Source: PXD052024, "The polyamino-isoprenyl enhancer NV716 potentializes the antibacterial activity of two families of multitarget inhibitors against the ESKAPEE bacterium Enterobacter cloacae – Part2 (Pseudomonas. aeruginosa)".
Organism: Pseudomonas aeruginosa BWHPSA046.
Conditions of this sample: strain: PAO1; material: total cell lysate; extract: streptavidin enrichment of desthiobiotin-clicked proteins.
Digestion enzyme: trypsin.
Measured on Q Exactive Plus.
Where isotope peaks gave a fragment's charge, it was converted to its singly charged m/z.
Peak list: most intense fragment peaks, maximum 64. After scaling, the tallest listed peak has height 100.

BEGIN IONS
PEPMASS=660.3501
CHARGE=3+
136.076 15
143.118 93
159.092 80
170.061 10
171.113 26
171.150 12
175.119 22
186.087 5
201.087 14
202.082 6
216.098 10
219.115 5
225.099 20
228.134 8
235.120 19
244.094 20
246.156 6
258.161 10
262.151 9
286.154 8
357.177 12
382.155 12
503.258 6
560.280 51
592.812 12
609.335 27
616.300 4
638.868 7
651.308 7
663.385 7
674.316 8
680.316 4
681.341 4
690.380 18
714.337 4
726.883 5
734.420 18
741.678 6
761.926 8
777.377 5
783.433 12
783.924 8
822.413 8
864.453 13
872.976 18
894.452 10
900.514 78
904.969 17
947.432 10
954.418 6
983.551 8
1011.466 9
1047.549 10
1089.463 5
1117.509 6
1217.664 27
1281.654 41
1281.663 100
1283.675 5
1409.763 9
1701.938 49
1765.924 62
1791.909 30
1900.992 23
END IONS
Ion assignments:
  175.119 y1
  690.380 y6
  900.514 y8
  1047.549 y9
  592.812 y10++
  1281.663 y11
  726.883 y12++
  783.433 y13++
  904.969 y16++
  171.113 b2
  228.134 b3
  983.551 y9-CH4SO
  1217.664 y11-CH4SO
  1791.909 y16-NH3
  872.976 y16-CH4SO++
  894.452 b17-NH3++
  143.118 a2
  244.094 internal-GGE
  357.177 internal-LGGE
  382.155 internal-PHM[Oxidation]
Leading candidate: GLGGELK[Carbamyl]PHM[Oxidation]PLSVEVTR, good, 90%
Molecular formula: C85H143N25O27S | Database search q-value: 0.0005 | Protein match: Aconitate hydratase A (acnA, Q9I3F5) | Neutral mass: 1978.028 Da | Stretches of unproven order: G1-L2, G4-E5, P11-L12, S13-T17